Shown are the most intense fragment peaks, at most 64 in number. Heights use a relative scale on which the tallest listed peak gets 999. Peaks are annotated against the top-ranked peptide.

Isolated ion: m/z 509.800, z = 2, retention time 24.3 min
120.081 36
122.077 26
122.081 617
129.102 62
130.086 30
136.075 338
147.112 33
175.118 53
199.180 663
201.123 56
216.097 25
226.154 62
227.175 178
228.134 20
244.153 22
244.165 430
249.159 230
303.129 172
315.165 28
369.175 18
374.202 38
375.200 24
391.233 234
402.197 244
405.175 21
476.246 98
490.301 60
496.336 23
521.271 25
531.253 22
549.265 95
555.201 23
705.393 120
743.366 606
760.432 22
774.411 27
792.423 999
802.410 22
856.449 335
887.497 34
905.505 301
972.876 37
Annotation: 147.112 y1, 244.165 y2, 391.233 y3, 490.301 y4, 705.393 y6, 792.423 y7, 905.505 y8, 227.175 b2, 129.102 y1-H2O, 130.086 y1-NH3, 226.154 y2-H2O, 374.202 y3-NH3, 774.411 y7-H2O, 887.497 y8-H2O, 199.180 a2, 201.123 internal LS, 216.097 internal SQ, 228.134 internal QV, 303.129 internal SSQ, 315.165 internal SQV, 375.200 internal QVF, 402.197 internal SSQV, 120.081 imm. F
What it could be:
* ILSSQVFPK: 0.99
Mods: none | Chemical formula: C48H79N11O13 | Theoretical neutral mass: 1017.5859 Da | Matched intensity: 60% | Bond coverage: 7 of 8 | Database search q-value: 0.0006 | Protein's organism: Spironucleus salmonicida | Order not fixed by the main ion series: S4-Q5

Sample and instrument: The sample material stems from Spironucleus salmonicida. The proteins had been digested by trypsin. The instrument used was Orbitrap Fusion Lumos.